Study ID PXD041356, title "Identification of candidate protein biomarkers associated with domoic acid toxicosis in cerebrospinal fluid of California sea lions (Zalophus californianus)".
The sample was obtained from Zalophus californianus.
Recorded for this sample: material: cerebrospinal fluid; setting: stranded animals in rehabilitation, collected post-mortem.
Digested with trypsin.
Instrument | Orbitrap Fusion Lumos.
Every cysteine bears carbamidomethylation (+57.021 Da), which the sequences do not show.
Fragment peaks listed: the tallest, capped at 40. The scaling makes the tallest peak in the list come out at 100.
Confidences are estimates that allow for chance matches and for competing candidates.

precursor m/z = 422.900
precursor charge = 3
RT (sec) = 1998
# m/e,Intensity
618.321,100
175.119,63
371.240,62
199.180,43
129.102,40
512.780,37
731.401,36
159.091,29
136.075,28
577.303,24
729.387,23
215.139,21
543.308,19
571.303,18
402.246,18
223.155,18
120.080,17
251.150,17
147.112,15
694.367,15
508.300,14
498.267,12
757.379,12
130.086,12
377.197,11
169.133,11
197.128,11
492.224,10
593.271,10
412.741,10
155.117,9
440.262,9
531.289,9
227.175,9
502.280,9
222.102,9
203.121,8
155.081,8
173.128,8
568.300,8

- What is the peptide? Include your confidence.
  LEAELGRPPER (confidence 99%)

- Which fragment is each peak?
    175.119 y(1)
  512.780 y(9) 2+
  577.303 y(10) 2+
  215.139 a(2)
  694.367 y(6)-NH3
  498.267 y(4)
  412.741 y(7) 2+
  568.300 y(10)-H2O 2+
Probable co-eluting peptide: RPVSMWHPVR/3 at m/z 422.23, with y(3) 371.240, b(4) 440.262, y(4) 508.300, b(5) 571.303, b(6) 757.379